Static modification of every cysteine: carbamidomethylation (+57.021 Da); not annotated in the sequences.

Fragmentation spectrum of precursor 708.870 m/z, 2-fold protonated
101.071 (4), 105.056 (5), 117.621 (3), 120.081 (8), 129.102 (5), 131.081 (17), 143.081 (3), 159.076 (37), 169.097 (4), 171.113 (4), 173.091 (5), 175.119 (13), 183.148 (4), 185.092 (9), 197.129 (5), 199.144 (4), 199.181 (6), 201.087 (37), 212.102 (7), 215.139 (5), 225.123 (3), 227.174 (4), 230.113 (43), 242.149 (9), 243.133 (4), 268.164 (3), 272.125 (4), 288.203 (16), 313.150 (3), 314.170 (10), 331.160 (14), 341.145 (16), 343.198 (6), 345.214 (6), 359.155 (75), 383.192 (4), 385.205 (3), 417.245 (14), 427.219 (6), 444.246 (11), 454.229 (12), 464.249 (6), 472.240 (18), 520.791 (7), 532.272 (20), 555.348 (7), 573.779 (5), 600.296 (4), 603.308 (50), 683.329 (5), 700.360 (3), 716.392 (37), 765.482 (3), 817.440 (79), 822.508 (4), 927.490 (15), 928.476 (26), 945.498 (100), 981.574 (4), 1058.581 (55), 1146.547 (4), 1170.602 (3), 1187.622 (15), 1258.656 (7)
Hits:
1) SAAEIQTLADELR, almost certain
Elemental formula: C59H101N17O23
Theoretical neutral mass: 1415.7256 Da
Share of listed intensity explained: 89%
Measured neutral mass: 1415.725 Da
Order taken from the database: S1-A2
Peak annotations:
mz,ion
175.119,y1+ +R
288.203,y2+ +L
417.245,y3+ +E
532.272,y4+ +D
603.308,y5+ +A
716.392,y6+ +L
817.440,y7+ +T
945.498,y8+ +Q
1058.581,y9+ +I
1187.622,y10+ +E
1258.656,y11+ +A
159.076,b2+ +SA
230.113,b3+ +A
359.155,b4+ +E
472.240,b5+ +I
600.296,b6+ +Q
927.490,y8-H2O+
928.476,y8-NH3+
464.249,y8-H2O++
520.791,y9-H2O++
1170.602,y10-NH3+
212.102,b3-H2O+
341.145,b4-H2O+
454.229,b5-H2O+
683.329,b7-H2O+
131.081,a2+
331.160,a4+
444.246,a5+
700.360,precursor-NH3++
143.081,internal-AA
173.091,internal-AE-CO
197.129,internal-TL-H2O
201.087,internal-AE
215.139,internal-TL
225.123,internal-EI-H2O
242.149,internal-IQ
243.133,internal-EI
272.125,internal-AAE
314.170,internal-AEI
343.198,internal-IQT
385.205,internal-AAEI
101.071,imm Q
Apparently also in the isolation window: IIETADQTAATAIGPIPLPTK, charge 3, m/z 707.73; its peaks: b2+ 227.174, y3+ 345.214, y5+ 555.348, y7+ 765.482, y8+ 822.508

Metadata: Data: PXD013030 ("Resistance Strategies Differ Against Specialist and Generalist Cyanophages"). Conditions of this sample: organism: Synechococcus; treatment: cyanophage infection. The peptides result from digestion with trypsin. MS/MS on Q Exactive, fragmentation by HCD.